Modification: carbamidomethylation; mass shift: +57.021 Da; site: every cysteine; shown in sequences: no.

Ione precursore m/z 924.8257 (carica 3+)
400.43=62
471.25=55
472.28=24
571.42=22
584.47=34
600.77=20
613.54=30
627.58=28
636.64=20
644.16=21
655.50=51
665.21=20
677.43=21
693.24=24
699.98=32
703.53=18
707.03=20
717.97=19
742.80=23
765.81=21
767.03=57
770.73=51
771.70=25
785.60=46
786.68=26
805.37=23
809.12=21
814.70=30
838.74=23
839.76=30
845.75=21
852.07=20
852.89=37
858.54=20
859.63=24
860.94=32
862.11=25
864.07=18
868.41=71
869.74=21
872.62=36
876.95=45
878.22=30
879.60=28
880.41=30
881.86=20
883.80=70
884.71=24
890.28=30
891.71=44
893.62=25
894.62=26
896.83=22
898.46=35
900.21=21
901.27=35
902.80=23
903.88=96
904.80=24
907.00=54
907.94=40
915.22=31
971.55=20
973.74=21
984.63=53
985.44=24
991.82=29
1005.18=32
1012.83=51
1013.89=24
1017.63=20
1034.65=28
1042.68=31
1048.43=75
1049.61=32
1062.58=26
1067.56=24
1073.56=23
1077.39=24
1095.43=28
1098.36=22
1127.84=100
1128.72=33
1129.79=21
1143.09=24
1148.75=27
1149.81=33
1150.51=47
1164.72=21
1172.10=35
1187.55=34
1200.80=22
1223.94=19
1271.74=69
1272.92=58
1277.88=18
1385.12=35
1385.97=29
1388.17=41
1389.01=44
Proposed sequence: AFEEAEKN[Deamidated]APAIIFIDELDAIAPKR (low, 55%); else AFEEAEKNAPAIIFIDELDAIAPKR isolated at M+1 (very low, 25%); else something unlisted (very low, 20%)
The extra dalton could be deamidation or an isotope peak.
Precursor neutral mass: 2771.455 Da
Marked peaks for the leading candidate: 1127.84: y10 | 883.80: y8 | 400.43: y3 | 767.03: b14++ | 984.63: y18++ | 1012.83: y9 | 655.50: y6 | 770.73: y7 | 891.71: y16++ | 1389.01: y12 M+1 | 1388.17: y12 | 584.47: y5 | 1187.55: b22++ | 1128.72: y10 M+1 | 991.82: b9 | 1095.43: b20++ | 1148.75: y21++ | 771.70: y7 M+1 | 884.71: y8 M+1 | 1013.89: y9 M+1 | 677.43: b6 | 973.74: b9-H2O | 1277.88: y23++

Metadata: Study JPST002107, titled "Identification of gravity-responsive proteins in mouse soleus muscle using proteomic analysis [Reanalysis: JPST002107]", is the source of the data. Taxon: Mus musculus. For digestion, trypsin was used. Tandem mass spectra were obtained on LTQ Orbitrap Elite by means of CID fragmentation. Fragment tolerance: 0.5 m/z.